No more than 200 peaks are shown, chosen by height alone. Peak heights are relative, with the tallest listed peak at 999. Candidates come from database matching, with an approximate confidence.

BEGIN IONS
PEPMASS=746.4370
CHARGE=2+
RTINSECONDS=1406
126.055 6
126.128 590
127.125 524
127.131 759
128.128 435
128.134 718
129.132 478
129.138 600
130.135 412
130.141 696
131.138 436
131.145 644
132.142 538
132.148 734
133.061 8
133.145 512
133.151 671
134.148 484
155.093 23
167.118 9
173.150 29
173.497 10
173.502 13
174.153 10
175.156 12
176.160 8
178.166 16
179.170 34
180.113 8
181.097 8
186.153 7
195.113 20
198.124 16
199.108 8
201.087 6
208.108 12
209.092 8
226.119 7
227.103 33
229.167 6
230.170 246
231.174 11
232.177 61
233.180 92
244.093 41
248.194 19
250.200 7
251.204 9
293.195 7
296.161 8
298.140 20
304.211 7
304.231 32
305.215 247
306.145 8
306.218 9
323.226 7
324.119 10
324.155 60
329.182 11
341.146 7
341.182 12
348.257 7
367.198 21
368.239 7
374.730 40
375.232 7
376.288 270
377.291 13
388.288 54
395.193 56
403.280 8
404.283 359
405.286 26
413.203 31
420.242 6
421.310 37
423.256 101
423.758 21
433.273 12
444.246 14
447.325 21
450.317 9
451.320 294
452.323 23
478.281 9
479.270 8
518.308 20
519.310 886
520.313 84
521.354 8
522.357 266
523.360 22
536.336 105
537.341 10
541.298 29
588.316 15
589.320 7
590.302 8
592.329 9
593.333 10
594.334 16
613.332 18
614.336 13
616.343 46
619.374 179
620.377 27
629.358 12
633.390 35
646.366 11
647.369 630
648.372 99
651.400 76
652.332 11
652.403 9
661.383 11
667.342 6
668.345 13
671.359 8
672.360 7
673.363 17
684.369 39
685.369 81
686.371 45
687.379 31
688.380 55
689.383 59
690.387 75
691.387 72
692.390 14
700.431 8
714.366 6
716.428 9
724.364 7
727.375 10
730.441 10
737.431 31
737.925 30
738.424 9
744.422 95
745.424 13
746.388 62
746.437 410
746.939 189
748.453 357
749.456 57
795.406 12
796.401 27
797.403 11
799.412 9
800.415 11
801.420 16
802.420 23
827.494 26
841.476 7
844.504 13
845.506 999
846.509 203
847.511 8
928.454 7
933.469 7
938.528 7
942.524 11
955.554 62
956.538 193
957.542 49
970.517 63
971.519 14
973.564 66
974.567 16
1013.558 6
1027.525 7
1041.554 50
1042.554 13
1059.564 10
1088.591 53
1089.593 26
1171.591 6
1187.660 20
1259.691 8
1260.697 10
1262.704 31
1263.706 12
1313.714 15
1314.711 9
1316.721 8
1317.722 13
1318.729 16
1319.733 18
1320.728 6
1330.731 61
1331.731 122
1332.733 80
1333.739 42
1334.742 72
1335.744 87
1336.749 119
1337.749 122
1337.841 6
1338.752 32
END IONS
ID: (tmtpro)-VDQPPEAK(tmtpro)
Chance of being right: 0.99
Chemical formula: C54[13C]14H112N12[15N]4O20 | Calculated mass: 1490.8590 Da | Error: +0.3 ppm | Intensity explained: 84% | Bond coverage: 7 of 7 | Protein: Heat shock protein 105 kDa (Hsph1, Q66HA8) | Precursor neutral mass: 1490.859 Da | Residues whose order the peaks leave open: none
Ion assignments: reporter at 126.128, reporter at 127.125, reporter at 127.131, reporter at 128.128, reporter at 128.134, reporter at 129.132, reporter at 129.138, reporter at 130.135, reporter at 130.141, reporter at 131.138, reporter at 131.145, reporter at 132.142, reporter at 132.148, reporter at 133.145, reporter at 133.151, reporter at 134.148, internal PP-CO at 167.118, internal PP at 195.113, internal QP-CO at 198.124, internal PE-CO at 199.108, internal EA at 201.087, internal PE-H2O at 209.092, internal QP at 226.119, internal PE at 227.103, internal DQ at 244.093, internal PEA at 298.140, intact tag at 305.215, internal PPE-H2O at 306.145, intact tag M+1 at 306.218, internal PPE at 324.155, internal DQP at 341.146, y4++ at 374.730, y4++ M+1 at 375.232, a1+ at 376.288, a1+ M+1 at 377.291, internal PPEA at 395.193, b1+ at 404.283, b1+ M+1 at 405.286, y5++ at 423.256, y5++ M+1 at 423.758, y1+ at 451.320, y1+ M+1 at 452.323, y6-H2O++ at 478.281, b2+ at 519.310, b2+ M+1 at 520.313, y2+ at 522.357, y2+ M+1 at 523.360, a3+ at 619.374, a3+ M+1 at 620.377, b3-H2O+ at 629.358, y3-H2O+ at 633.390, b3+ at 647.369, b3+ M+1 at 648.372, y3+ at 651.400, y3+ M+1 at 652.403, a4+ at 716.428, y4-H2O+ at 730.441, precursor-H2O++ at 737.431, b4+ at 744.422, b4+ M+1 at 745.424, precursor++ at 746.437, precursor++ M+1 at 746.939, y4+ at 748.453, y4+ M+1 at 749.456, y5-H2O+ at 827.494, b5+ at 841.476, y5+ at 845.506, y5+ M+1 at 846.509, y5+ M+2 at 847.511, a6+ at 942.524, y6-H2O+ at 955.554, y6-NH3+ at 956.538, y6-NH3+ M+1 at 957.542, b6+ at 970.517, b6+ M+1 at 971.519, y6+ at 973.564, y6+ M+1 at 974.567, a7+ at 1013.558, b7+ at 1041.554, b7+ M+1 at 1042.554, y7+ at 1088.591, y7+ M+1 at 1089.593

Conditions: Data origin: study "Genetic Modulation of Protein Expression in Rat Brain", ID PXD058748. Taxon: Rattus norvegicus. Recorded for this sample: material: whole brain. Cleavage enzyme: trypsin. Acquired on Orbitrap Fusion with HCD.